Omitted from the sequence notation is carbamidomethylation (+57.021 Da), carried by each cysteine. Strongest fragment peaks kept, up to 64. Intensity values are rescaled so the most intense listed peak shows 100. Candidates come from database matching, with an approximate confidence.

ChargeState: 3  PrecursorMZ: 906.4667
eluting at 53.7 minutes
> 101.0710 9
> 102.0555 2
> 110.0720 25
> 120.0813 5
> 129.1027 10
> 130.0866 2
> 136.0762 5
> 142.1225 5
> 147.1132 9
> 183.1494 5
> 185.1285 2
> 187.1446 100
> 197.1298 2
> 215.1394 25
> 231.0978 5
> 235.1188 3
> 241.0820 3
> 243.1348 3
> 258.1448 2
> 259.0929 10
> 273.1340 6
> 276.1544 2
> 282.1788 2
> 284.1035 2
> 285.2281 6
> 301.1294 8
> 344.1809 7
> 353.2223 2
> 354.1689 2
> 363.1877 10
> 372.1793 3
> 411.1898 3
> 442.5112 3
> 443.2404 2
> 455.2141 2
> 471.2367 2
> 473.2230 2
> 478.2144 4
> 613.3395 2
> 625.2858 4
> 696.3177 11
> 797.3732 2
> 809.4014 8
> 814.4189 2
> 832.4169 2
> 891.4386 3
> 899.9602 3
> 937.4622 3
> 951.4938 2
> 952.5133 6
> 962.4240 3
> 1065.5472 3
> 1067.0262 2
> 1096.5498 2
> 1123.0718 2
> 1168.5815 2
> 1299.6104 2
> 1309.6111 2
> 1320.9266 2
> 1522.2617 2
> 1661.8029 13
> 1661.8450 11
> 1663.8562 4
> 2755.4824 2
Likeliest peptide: TIEELGIYHPIAAEDKQIAFDSEK, 99%
Modifications: none
Formula: C122H189N29O41
Calculated monoisotopic mass: 2716.3596 Da
Precursor error: +6.9 ppm
Matched intensity: 80%
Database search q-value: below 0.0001
Protein match: Small ribosomal subunit protein bS16 (rpsP, A0A0B7GYM5)
Position in protein: 41-64
Observed mass: 2716.378 Da
What each peak is: 147.1132 y1, 276.1544 y2, 363.1877 y3, 478.2144 y4, 625.2858 y5, 696.3177 y6, 809.4014 y7, 937.4622 y8, 1065.5472 y9, 1309.6111 y11, 1661.8450 y15, 899.9602 y16^2+, 1123.0718 y20^2+, 215.1394 b2, 344.1809 b3, 473.2230 b4, 129.1027 y1-18, 130.0866 y1-17, 258.1448 y2-18, 231.0978 y4-17^2+, 891.4386 y16-17^2+, 197.1298 b2-18, 455.2141 b4-18, 187.1446 a2, 185.1285 int IA, 235.1188 int HP, 241.0820 int EE-18, 243.1348 int IE, 259.0929 int EE, 273.1340 int YH-28, 282.1788 int PIA, 301.1294 int YH, 372.1793 int IEE, 471.2367 int GIYH, 101.0710 imm Q, 102.0555 imm E, 110.0720 imm H, 120.0813 imm F, 136.0762 imm Y

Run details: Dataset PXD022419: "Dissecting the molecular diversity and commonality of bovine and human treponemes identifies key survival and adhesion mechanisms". Sample conditions: material: cell pellet. Protease: trypsin. Spectra from Q Exactive.